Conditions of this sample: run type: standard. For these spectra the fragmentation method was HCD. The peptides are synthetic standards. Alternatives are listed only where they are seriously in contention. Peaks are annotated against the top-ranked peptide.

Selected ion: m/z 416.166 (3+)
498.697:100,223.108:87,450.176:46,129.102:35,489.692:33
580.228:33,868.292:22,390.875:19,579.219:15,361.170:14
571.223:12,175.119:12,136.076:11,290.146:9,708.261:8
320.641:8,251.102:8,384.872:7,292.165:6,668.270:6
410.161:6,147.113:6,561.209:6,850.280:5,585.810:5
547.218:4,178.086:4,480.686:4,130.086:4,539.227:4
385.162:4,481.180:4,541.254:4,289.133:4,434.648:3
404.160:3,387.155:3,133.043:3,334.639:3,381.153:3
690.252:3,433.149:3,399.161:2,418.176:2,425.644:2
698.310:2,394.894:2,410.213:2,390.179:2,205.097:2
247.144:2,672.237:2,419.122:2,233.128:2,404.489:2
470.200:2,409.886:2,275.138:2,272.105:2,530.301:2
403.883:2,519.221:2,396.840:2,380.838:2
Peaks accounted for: 175.12 (y1+ +R), 290.15 (y2+ +D), 450.18 (y3+ +C(cam)), 579.22 (y4+ +E), 708.26 (y5+ +E), 868.29 (y6+ +C(cam)), 434.65 (y6++), 498.70 (y7++ +K), 580.23 (y8++ +Y), 387.16 (y8+++), 251.10 (b2+ +SY), 539.23 (b4+ +KC(cam)), 668.27 (b5+ +E), 334.64 (b5++), 399.16 (b6++ +E), 433.15 (y3-NH3+), 561.21 (y4-H2O+), 690.25 (y5-H2O+), 850.28 (y6-H2O+), 425.64 (y6-H2O++), 489.69 (y7-H2O++), 571.22 (y8-H2O++), 223.11 (a2+), 410.16 (p-H2O+++), 289.13 (int. KC(cam)), 292.17 (int. YK), 418.18 (int. KC(cam)E), 419.12 (int. C(cam)EE), 547.22 (int. KC(cam)EE), 133.04 (imm C(cam)), 136.08 (imm Y)
Rank 1: SYKC(cam)EEC(cam)DR
Certainty: 0.99
Alternatives: n/a
Modified residues: carbamidomethylation on C4 and carbamidomethylation on C7; Monoisotopic mass: 1245.4754 Da; Explained intensity: 75%; Backbone bonds with an ion: 8 of 8